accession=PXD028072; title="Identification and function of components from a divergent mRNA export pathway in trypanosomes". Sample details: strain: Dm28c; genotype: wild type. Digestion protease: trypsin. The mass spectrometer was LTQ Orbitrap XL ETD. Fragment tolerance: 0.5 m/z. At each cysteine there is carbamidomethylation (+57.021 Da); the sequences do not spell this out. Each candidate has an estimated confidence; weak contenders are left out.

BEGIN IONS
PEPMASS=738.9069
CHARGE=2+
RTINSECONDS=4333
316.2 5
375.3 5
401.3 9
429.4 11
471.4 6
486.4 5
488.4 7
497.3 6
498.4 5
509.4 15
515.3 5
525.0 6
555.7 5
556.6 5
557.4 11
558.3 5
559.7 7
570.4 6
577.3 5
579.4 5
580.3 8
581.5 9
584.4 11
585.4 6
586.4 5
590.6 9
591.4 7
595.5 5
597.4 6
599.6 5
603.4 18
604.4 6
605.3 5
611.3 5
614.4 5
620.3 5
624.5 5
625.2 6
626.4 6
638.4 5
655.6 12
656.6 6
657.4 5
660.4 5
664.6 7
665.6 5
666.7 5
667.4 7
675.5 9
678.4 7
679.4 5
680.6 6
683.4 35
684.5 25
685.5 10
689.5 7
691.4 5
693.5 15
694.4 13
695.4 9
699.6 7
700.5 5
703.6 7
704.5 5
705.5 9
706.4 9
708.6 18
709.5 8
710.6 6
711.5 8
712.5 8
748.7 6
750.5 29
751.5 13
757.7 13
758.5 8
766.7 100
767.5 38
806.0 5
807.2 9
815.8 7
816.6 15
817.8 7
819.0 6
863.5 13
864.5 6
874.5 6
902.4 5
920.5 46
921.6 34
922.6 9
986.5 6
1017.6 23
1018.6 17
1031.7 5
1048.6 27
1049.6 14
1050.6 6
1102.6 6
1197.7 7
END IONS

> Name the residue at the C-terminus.
R = arginine.

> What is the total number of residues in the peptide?
Peptide length = 13 residues.

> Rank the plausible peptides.
VTDIQGLFDIISR (prob. 99%)

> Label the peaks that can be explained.
316.2 b3, 375.3 y3, 401.3 a4, 429.4 b4, 471.4 y4-NH3, 488.4 y4, 557.4 b5, 558.3 b5 iso1, 581.5 y10²⁺, 597.4 b6-NH3, 603.4 y5, 604.4 y5 iso1, 614.4 b6, 750.5 y6, 751.5 y6 iso1, 863.5 y7, 864.5 y7 iso1, 874.5 b8, 920.5 y8, 921.6 y8 iso1, 1048.6 y9, 1049.6 y9 iso1, 1102.6 b10, 1197.7 b11-H2O

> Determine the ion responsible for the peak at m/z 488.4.
It is y4 at m/z 488.4: the last 4 residues (IISR), charge 1+.

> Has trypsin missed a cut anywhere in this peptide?
Missed sites: 0.

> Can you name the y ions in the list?
y3, y4, y5, y6, y7, y8, y9 and y10.